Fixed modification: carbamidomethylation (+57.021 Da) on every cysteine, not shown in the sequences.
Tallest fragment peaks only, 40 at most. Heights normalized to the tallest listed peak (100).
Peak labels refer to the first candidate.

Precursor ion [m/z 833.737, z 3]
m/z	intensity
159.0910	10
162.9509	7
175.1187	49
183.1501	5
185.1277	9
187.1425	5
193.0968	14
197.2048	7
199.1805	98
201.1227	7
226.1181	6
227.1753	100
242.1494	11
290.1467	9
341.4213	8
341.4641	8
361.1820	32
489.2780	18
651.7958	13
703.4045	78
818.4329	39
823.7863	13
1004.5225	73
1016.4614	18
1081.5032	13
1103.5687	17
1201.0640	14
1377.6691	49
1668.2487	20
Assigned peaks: 175.12 y(1)+, 290.15 y(2)+, 361.18 y(3)+, 489.28 y(4)+, 703.40 y(6)+, 818.43 y(7)+, 1004.52 y(8)+, 1103.57 y(9)+, 1377.67 y(11)+, 1016.46 y(16)++, 227.18 b(2)+, 199.18 a(2)+, 185.13 internal-LA, 242.15 internal-LAG, 159.09 Imm-W
Suggested sequence: LLLAGYDDFNCNVWDTLKADR 80%; else LLLAGYDDFNCNVWDTLKGER 15%
Neutral mass: 2498.189 Da

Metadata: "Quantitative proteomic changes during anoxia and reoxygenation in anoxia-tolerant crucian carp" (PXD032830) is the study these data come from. Experimental condition: organism: Carassius carassius. Enzymatic digestion was performed using trypsin. Measured on Q Exactive.